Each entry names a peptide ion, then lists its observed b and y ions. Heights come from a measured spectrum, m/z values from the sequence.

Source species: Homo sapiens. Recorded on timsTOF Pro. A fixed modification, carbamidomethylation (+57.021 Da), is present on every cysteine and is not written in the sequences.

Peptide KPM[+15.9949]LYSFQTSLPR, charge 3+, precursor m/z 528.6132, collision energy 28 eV
272.172 607 y_2
385.256 999 y_3
472.288 898 y_4
486.274 658 b_4
573.336 898 y_5
649.338 164 b_5
701.394 531 y_6
736.370 670 b_6
883.438 392 b_7
935.495 544 y_8
1011.497 443 b_8

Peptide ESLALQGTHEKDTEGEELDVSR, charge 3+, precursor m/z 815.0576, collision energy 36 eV
330.166 807 b_3
361.219 630 y_3
401.203 999 b_4
476.246 753 y_4
514.287 361 b_5
589.330 753 y_5
597.809 230 b_11 2+
642.346 569 b_6
655.323 745 b_12 2+
699.367 507 b_7
705.847 392 b_13 2+
718.373 284 y_6
753.850 323 y_13 2+
800.415 392 b_8
822.379 407 y_14 2+
847.416 377 y_7
863.400 353 b_16 2+
901.414 484 y_16 2+
904.437 177 y_8
965.443 230 y_17 2+
984.463 284 b_18 2+
1021.985 492 y_18 2+
1033.480 338 y_9
1041.977 369 b_19 2+
1057.503 684 y_19 2+
1066.516 177 b_10
1091.511 423 b_20 2+
1114.046 369 y_20 2+
1135.027 200 b_21 2+
1249.554 177 y_11

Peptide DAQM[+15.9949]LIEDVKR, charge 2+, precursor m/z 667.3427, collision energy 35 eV
303.214 125 y_2
315.130 999 b_3
402.282 202 y_3
462.165 429 b_4
517.309 445 y_4
575.249 194 b_5
646.352 882 y_5
688.333 239 b_6
759.436 615 y_6
817.376 125 b_7
872.520 599 y_7
1019.555 951 y_8
1031.471 129 b_9
1147.614 85 y_9

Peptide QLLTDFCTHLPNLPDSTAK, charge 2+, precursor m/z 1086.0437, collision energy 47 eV
319.198 633 y_3
355.234 425 b_3
406.230 485 y_4
521.257 376 y_5
571.309 445 b_5
618.309 999 y_6
731.393 623 y_7
942.489 415 y_9
1055.573 781 y_10
1116.514 623 b_9
1192.632 257 y_11
1229.598 326 b_10

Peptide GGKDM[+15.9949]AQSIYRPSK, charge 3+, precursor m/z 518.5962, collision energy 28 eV
253.107 336 b_5 2+
325.685 793 y_5 2+
331.198 183 y_3
358.172 801 b_4
382.227 496 y_6 2+
425.743 328 y_7 2+
487.299 336 y_4
505.208 92 b_5
576.245 549 b_6
612.296 420 b_11 2+
650.362 999 y_5
656.322 381 y_11 2+
704.303 305 b_7
763.446 549 y_6
791.335 206 b_8
850.478 549 y_7
978.537 92 y_8
1049.574 206 y_9

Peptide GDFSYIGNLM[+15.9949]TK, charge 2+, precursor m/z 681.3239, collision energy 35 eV
320.124 571 b_3
395.196 738 y_3
407.156 511 b_4
508.280 535 y_4
570.219 619 b_5
622.323 428 y_5
679.344 999 y_6
792.428 309 y_7
955.492 749 y_8
1042.524 250 y_9

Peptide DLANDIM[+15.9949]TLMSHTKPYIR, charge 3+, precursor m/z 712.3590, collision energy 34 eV
229.118 509 b_2
300.155 460 b_3
414.198 255 b_4
451.266 490 y_3
501.280 500 y_8 2+
529.225 754 b_5
548.319 813 y_4
566.800 627 y_9 2+
623.342 999 y_10 2+
673.866 362 y_11 2+
676.414 127 y_5
747.384 98 y_12 2+
777.462 401 y_6
794.379 588 b_14 2+
803.926 539 y_13 2+
861.439 421 y_14 2+
914.521 215 y_7
918.461 529 y_15 2+
924.437 431 b_16 2+
953.979 460 y_16 2+
1001.553 215 y_8
1132.593 294 y_9

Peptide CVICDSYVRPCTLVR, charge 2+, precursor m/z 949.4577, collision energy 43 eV
533.221 980 b_4
735.280 509 b_6
745.403 207 y_6
1000.572 999 y_8
1624.728 923 b_13

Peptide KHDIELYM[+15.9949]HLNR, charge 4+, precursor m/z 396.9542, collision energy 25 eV
270.156 712 y_4 2+
289.162 494 y_2
381.188 436 b_3
402.246 735 y_3
425.205 390 y_6 2+
494.272 494 b_4
539.305 999 y_4
686.340 505 y_5
736.399 459 b_6
849.404 643 y_6

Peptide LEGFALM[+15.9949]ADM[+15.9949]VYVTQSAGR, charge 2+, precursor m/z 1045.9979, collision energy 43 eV
232.140 310 y_2
300.155 344 b_3
303.178 364 y_3
390.210 999 y_4
447.224 270 b_4
518.261 283 b_5
518.268 621 y_5
619.316 837 y_6
631.345 621 b_6
718.384 419 y_7
778.380 432 b_7
849.417 290 b_8
881.448 668 y_8
964.444 209 b_9
980.516 364 y_9
1111.480 149 b_10
1127.551 614 y_10
1210.548 270 b_11
1242.578 236 y_11
1313.615 297 y_12
1373.612 67 b_12
1460.651 500 y_13

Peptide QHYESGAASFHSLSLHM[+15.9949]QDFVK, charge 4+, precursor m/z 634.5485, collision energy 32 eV
266.125 280 b_2
392.189 877 y_6 2+
393.250 463 y_3
429.188 463 b_3
558.231 451 b_4
645.263 999 b_5
651.779 658 b_12 2+
660.834 439 y_11 2+
729.364 292 y_12 2+
773.321 573 b_7
783.371 280 y_6
802.898 451 y_13 2+
808.379 670 b_15 2+
881.933 889 y_15 2+
917.451 999 y_16 2+
931.390 585 b_9